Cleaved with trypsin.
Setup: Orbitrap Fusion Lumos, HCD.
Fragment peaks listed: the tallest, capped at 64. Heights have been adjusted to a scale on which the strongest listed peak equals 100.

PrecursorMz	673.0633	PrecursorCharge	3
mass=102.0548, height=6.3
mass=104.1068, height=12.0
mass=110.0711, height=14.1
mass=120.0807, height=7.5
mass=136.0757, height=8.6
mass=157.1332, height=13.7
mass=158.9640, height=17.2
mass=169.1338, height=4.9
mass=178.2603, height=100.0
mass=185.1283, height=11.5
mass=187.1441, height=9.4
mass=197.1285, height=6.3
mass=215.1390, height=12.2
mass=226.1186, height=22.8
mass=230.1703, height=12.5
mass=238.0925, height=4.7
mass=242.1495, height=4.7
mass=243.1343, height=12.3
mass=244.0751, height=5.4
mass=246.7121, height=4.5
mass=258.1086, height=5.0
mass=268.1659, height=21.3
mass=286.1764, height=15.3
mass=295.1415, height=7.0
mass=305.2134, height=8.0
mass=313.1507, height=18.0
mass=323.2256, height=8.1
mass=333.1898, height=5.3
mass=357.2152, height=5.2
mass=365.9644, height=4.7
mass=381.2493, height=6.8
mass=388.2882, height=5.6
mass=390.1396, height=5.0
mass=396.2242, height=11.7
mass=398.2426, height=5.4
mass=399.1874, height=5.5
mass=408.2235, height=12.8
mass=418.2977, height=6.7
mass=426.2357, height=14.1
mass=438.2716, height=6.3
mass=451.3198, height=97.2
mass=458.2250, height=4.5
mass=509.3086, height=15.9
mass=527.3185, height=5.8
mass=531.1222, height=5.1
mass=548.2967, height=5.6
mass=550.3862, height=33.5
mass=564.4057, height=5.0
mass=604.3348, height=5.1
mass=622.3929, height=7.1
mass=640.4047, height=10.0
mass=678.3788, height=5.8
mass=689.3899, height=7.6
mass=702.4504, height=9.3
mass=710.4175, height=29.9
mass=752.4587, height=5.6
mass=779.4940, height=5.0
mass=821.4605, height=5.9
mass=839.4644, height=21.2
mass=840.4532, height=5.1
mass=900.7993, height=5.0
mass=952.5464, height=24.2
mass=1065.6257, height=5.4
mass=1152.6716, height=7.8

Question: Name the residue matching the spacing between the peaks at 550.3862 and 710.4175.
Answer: Gap of 160.0313 observed, consistent with residue mass 160.0306 for cysteine (C) with carbamidomethylation.

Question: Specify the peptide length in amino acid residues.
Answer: Residues: 16.

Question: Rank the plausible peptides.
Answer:
#1 AITIAGIPQSIIEC[+57.0215]VK[+304.2071] (very strong, 99%)

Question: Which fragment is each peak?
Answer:
imm. E	102.0548
a2	157.1332
b2	185.1283
IT-28 internal	187.1441
IT-18 internal	197.1285
IT internal	215.1390
PQ internal	226.1186
IAG internal	242.1495
IE internal	243.1343
b3-18	268.1659
b3	286.1764
PQS-18 internal	295.1415
cleaved tag	305.2134
PQS internal	313.1507
b4-18	381.2493
GIPQ internal	396.2242
IPQS internal	426.2357
y1	451.3198
b6-18	509.3086
b6	527.3185
y2	550.3862
b7-18	622.3929
b7	640.4047
y9(2+)	689.3899
y3	710.4175
y4	839.4644
b10	952.5464
b11	1065.6257
y7	1152.6716

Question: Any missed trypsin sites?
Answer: None present.

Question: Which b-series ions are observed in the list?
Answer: b2, b3, b6, b7, b10 and b11.

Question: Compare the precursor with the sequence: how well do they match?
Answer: Using the theoretical m/z of 673.0611, one obtains an error of +3.3 ppm.

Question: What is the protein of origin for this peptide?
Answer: Poly(rC)-binding protein 2 (Pcbp2, Q61990), residues 145 to 160.